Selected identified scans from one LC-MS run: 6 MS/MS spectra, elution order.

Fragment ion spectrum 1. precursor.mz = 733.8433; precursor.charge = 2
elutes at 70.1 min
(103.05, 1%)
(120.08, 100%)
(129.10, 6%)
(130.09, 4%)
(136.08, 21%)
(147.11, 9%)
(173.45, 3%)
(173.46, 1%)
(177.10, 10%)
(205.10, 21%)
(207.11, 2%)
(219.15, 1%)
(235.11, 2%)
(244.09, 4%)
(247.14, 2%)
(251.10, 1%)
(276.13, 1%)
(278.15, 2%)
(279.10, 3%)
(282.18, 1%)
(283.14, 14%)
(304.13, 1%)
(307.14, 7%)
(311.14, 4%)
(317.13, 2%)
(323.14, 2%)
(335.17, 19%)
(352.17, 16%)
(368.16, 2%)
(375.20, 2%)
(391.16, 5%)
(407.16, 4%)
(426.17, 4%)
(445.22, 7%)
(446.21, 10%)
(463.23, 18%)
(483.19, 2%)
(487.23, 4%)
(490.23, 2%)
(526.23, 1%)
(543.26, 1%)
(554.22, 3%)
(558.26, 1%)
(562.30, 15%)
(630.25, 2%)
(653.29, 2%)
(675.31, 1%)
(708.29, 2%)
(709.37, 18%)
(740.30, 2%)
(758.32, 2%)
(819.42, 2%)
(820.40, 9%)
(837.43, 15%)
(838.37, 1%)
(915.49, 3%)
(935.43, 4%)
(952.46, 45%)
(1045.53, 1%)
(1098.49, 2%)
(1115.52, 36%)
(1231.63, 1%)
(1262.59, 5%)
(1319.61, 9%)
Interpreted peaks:
m/z 147.11: y1 +K
m/z 278.15: y2 +M
m/z 335.17: y3 +G
m/z 463.23: y4 +Q
m/z 562.30: y5 +V
m/z 709.37: y6 +F
m/z 837.43: y7 +Q
m/z 952.46: y8 +D
m/z 1115.52: y9 +Y
m/z 558.26: y9++
m/z 1262.59: y10 +F
m/z 1319.61: y11 +G
m/z 205.10: b2 +FG
m/z 352.17: b3 +F
m/z 630.25: b5 +YD
m/z 758.32: b6 +Q
m/z 129.10: y1-H2O
m/z 130.09: y1-NH3
m/z 445.22: y4-H2O
m/z 446.21: y4-NH3
m/z 820.40: y7-NH3
m/z 935.43: y8-NH3
m/z 1098.49: y9-NH3
m/z 740.30: b6-H2O
m/z 177.10: a2
m/z 219.15: int. FV-CO
m/z 244.09: int. DQ
m/z 247.14: int. FV
m/z 251.10: int. YD-CO
m/z 276.13: int. QF
m/z 279.10: int. YD
m/z 283.14: int. FY-CO
m/z 311.14: int. FY
m/z 317.13: int. QGM
m/z 368.16: int. GFY
m/z 375.20: int. QFV
m/z 391.16: int. DQF
m/z 407.16: int. YDQ
m/z 426.17: int. FYD
m/z 483.19: int. GFYD
m/z 490.23: int. DQFV
m/z 554.22: int. FYDQ
m/z 120.08: Imm-F
m/z 136.08: Imm-Y
Peptide call: FGFYDQFVQGMK (firm, 99%)

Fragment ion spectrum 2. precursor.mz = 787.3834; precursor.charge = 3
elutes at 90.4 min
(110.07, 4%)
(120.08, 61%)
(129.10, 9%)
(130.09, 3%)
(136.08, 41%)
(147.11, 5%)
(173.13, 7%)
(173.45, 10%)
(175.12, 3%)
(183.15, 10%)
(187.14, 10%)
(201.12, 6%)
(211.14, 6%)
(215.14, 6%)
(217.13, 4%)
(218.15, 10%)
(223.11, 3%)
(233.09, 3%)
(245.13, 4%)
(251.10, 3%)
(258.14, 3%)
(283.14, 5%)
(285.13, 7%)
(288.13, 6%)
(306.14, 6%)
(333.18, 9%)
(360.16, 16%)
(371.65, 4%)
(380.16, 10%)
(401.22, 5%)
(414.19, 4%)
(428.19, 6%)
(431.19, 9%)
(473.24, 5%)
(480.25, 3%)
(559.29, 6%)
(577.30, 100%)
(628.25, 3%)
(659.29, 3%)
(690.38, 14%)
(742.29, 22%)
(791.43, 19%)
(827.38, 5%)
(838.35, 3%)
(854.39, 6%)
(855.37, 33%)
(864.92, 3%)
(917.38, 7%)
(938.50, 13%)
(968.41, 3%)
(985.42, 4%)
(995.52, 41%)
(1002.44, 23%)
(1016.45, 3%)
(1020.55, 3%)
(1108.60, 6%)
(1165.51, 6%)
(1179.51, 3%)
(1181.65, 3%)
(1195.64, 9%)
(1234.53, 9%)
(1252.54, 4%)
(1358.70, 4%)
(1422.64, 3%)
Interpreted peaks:
m/z 147.11: y1 +K
m/z 218.15: y2 +A
m/z 333.18: y3 +D
m/z 480.25: y4 +F
m/z 577.30: y5 +P
m/z 690.38: y6 +I
m/z 791.43: y7 +T
m/z 938.50: y8 +F
m/z 995.52: y9 +G
m/z 1108.60: y10 +L
m/z 1195.64: y11 +S
m/z 1358.70: y12 +Y
m/z 285.13: b2 +FH
m/z 628.25: b6
m/z 742.29: b7 +N
m/z 371.65: b7++
m/z 855.37: b8 +L
m/z 428.19: b8++
m/z 1002.44: b9 +F
m/z 1165.51: b10 +Y
m/z 1252.54: b11 +S
m/z 1422.64: b13 +LG
m/z 129.10: y1-H2O
m/z 130.09: y1-NH3
m/z 201.12: y2-NH3
m/z 559.29: y5-H2O
m/z 838.35: b8-NH3
m/z 985.42: b9-NH3
m/z 1234.53: b11-H2O
m/z 827.38: a8
m/z 183.15: int. IP-CO
m/z 211.14: int. IP
m/z 217.13: int. PF-CO
m/z 223.11: int. YS-CO
m/z 233.09: int. YS-H2O
m/z 245.13: int. PF
m/z 251.10: int. YS
m/z 258.14: int. SLG
m/z 288.13: int. GFT-H2O
m/z 306.14: int. GFT
m/z 360.16: int. PFD
m/z 431.19: int. PFDA
m/z 473.24: int. IPFD
m/z 110.07: Imm-H
m/z 120.08: Imm-F
m/z 136.08: Imm-Y
Peptide call: FHGGDNNLFYSLGFTIPFDAK (firm, 99%)
Probably co-isolated: TLPIFDFMSQYVEESEMHR (3+, m/z 787.03): y1 175.12, b2 215.14, y5 659.29, y7 917.38, y8 1016.45, y9 1179.51

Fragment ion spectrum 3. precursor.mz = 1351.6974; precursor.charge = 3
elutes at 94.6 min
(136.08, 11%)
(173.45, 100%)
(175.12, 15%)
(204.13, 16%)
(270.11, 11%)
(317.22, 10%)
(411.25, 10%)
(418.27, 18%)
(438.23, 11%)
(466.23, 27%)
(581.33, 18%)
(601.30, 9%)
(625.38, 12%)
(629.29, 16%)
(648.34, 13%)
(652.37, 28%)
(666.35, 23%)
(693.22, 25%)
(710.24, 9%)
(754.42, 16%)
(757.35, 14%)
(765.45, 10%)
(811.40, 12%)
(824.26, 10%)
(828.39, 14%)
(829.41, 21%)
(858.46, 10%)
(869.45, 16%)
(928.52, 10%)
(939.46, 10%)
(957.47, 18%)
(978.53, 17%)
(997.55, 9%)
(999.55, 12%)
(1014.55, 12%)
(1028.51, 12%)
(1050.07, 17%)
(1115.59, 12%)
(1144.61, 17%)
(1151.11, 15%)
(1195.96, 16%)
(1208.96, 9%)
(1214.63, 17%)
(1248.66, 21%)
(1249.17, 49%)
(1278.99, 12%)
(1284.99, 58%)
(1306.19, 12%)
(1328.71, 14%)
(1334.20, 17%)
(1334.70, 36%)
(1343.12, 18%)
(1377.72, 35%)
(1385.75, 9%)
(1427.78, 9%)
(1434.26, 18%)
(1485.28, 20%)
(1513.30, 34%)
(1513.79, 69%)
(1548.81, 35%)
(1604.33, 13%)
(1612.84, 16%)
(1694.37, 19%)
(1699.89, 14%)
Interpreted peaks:
m/z 175.12: y1 +R
m/z 411.25: y3 +HV
m/z 625.38: y5 +TL
m/z 754.42: y6 +E
m/z 869.45: y7 +D
m/z 997.55: y8 +K
m/z 1144.61: y9 +F
m/z 1385.75: y11 +QI
m/z 978.53: y17++
m/z 1248.66: y23++
m/z 1334.20: y25++ +GN
m/z 1377.72: y26++ +S
m/z 1434.26: y27++ +L
m/z 1513.30: y29++ +GT
m/z 1548.81: y30++ +A
m/z 1612.84: y31++ +Q
m/z 1694.37: y32++ +Y
m/z 1284.99: y37+++
m/z 666.35: b7
m/z 829.41: b8 +Y
m/z 957.47: b9 +Q
m/z 1028.51: b10 +A
m/z 1604.33: y31-NH3++
m/z 648.34: b7-H2O
m/z 811.40: b8-H2O
m/z 939.46: b9-H2O
m/z 270.11: int. PDG
m/z 466.23: int. PDGPV
m/z 629.29: int. PDGPVY
m/z 136.08: Imm-Y
m/z 1249.17: y23++ 13C
m/z 1334.70: y25++ 13C
m/z 1513.79: y29++ 13C
Peptide call: LSPDGPVYQAGTLSGNPVAMAAGLASLEQIFKDETLHVR (good, 90%)

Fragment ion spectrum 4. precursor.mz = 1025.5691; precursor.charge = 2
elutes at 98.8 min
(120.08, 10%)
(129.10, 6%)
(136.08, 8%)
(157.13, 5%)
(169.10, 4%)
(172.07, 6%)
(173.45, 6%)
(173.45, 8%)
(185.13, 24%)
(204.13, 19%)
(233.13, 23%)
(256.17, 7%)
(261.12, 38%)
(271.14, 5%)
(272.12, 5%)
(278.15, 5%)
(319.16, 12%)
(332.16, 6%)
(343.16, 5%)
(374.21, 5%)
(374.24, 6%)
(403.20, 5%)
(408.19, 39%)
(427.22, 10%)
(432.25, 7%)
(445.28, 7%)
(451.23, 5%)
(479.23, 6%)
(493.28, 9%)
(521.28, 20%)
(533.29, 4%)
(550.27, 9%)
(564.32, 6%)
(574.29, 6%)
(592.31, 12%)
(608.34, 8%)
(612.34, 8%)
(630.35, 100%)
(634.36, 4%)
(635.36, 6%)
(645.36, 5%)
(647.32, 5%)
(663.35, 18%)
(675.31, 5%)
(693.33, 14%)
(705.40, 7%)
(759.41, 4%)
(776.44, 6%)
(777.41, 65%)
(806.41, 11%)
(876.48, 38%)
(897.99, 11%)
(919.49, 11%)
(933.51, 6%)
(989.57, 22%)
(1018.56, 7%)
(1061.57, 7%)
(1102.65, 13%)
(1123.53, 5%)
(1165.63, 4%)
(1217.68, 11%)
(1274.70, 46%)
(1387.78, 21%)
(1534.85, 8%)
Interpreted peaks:
m/z 204.13: y2 +GK
m/z 319.16: y3 +D
m/z 432.25: y4 +L
m/z 533.29: y5 +T
m/z 630.35: y6 +P
m/z 777.41: y7 +F
m/z 876.48: y8 +V
m/z 989.57: y9 +I
m/z 1102.65: y10 +L
m/z 1217.68: y11 +D
m/z 1274.70: y12 +G
m/z 1387.78: y13 +L
m/z 1534.85: y14 +F
m/z 897.99: y16++ +PY
m/z 933.51: y17++ +A
m/z 185.13: b2 +IA
m/z 256.17: b3 +A
m/z 663.35: b6 +PYF
m/z 776.44: b7 +L
m/z 1061.57: b10 +GDL
m/z 129.10: y1-H2O
m/z 612.34: y6-H2O
m/z 759.41: y7-H2O
m/z 157.13: a2
m/z 635.36: a6
m/z 169.10: int. AP
m/z 233.13: int. PY-CO
m/z 261.12: int. PY
m/z 332.16: int. APY
m/z 403.20: int. AAPY
m/z 408.19: int. PYF
m/z 427.22: int. PTLD
m/z 479.23: int. APYF
m/z 521.28: int. PYFL
m/z 693.33: int. PYFLGD
m/z 120.08: Imm-F
m/z 136.08: Imm-Y
Peptide call: IAAPYFLGDLIVFPTLDGK (firm, 99%)
Probably co-isolated: ATGPLGLGQLGYVTAFTSSMDDGEVYAGLGK (3+, m/z 1025.84): y4 374.24, y5 445.28, y6 608.34, y11 1123.53

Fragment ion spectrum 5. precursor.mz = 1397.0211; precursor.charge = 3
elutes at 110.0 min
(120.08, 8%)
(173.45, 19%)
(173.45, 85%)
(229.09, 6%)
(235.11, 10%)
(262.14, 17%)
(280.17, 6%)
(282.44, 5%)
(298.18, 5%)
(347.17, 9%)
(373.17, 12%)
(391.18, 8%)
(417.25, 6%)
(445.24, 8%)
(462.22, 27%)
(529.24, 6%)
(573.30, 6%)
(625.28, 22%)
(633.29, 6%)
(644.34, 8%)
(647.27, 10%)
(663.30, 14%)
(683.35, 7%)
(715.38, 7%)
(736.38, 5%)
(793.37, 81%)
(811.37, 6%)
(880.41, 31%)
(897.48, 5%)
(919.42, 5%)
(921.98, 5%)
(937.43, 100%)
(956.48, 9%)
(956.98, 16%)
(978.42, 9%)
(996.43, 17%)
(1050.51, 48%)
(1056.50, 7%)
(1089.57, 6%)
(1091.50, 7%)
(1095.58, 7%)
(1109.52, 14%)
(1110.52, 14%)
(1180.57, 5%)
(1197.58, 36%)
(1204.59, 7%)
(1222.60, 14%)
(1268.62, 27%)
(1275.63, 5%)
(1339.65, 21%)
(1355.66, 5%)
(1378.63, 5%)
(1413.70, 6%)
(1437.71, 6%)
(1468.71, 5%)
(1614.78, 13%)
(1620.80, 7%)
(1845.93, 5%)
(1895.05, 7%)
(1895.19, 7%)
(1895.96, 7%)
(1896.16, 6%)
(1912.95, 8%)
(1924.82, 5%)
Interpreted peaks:
m/z 262.14: y2 +DK
m/z 391.18: y3 +E
m/z 462.22: y4 +A
m/z 625.28: y5 +Y
m/z 793.37: y7 +PA
m/z 880.41: y8 +S
m/z 937.43: y9 +G
m/z 1050.51: y10 +L
m/z 1197.58: y11 +F
m/z 1268.62: y12 +A
m/z 1339.65: y13 +A
m/z 1614.78: y15 +FQ
m/z 956.48: y18++ +PSI
m/z 235.11: b2 +SF
m/z 663.30: b6
m/z 996.43: b9 +FGE
m/z 1109.52: b10 +L
m/z 1222.60: b11 +I
m/z 1620.80: b15
m/z 373.17: y3-H2O
m/z 919.42: y9-H2O
m/z 978.42: b9-H2O
m/z 1091.50: b10-H2O
m/z 1204.59: b11-H2O
m/z 1275.63: b12-H2O
m/z 229.09: int. NN
m/z 280.17: int. PSI-H2O
m/z 298.18: int. PSI
m/z 347.17: int. FQA
m/z 445.24: int. PSIF
m/z 573.30: int. PSIFQ
m/z 644.34: int. PSIFQA
m/z 647.27: int. PAYAED
m/z 120.08: Imm-F
m/z 956.98: y18++ 13C
m/z 1110.52: b10 13C
Peptide call: SFLEGEFGELIANNVVNAATSNPSIFQAAFLGSPAYAEDK (good, 90%)

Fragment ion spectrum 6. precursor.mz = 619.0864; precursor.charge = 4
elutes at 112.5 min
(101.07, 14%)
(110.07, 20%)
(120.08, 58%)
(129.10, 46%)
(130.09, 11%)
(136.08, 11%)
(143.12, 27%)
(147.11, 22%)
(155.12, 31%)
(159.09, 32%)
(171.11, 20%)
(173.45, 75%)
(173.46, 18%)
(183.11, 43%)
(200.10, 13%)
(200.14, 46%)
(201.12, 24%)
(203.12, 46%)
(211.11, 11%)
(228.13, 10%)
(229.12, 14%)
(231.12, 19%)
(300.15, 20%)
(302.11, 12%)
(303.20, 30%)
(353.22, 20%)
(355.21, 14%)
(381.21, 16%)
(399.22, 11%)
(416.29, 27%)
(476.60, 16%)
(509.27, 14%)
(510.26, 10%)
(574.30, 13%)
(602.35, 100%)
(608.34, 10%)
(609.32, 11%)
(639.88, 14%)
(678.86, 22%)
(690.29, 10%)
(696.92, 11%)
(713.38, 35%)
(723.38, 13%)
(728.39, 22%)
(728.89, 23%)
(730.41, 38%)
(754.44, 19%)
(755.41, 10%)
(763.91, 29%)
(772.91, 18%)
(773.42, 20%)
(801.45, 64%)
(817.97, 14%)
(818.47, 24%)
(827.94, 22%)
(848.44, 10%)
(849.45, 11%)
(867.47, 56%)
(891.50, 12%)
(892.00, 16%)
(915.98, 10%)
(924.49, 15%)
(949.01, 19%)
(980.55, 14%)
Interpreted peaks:
m/z 147.11: y1 +K
m/z 303.20: y3 +GV
m/z 416.29: y4 +I
m/z 602.35: y6 +GE
m/z 730.41: y7 +Q
m/z 801.45: y8 +A
m/z 924.49: y17++
m/z 228.13: b2 +QV
m/z 773.42: b7
m/z 772.91: b14++
m/z 129.10: y1-H2O
m/z 130.09: y1-NH3
m/z 713.38: y7-NH3
m/z 915.98: y17-NH3++
m/z 211.11: b2-NH3
m/z 381.21: b4-NH3
m/z 509.27: b5-H2O
m/z 510.26: b5-NH3
m/z 608.34: b6-H2O
m/z 609.32: b6-NH3
m/z 755.41: b7-H2O
m/z 678.86: b12-H2O++
m/z 728.39: b13-H2O++
m/z 763.91: b14-H2O++
m/z 827.94: b15-H2O++
m/z 101.07: a1
m/z 200.14: a2
m/z 143.12: int. GL-CO
m/z 171.11: int. GL
m/z 200.10: int. AQ
m/z 201.12: int. EV-CO
m/z 229.12: int. EV
m/z 300.15: int. GLE
m/z 399.22: int. VGLE
m/z 110.07: Imm-H
m/z 120.08: Imm-F
m/z 728.89: b13-H2O++ 13C
Peptide call: QVGLEVFVVHHEVAQAQGEIGVK (good, 90%)

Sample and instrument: Species in the dataset: Sulfurospirillum multivorans and Sulfurospirillum cavolei NBRC 109482. Recorded for this sample: material: cells; extract: crude extract, short SDS gel cleanup. Cleaved with trypsin. Fragment spectra were generated by HCD and measured on Orbitrap Fusion.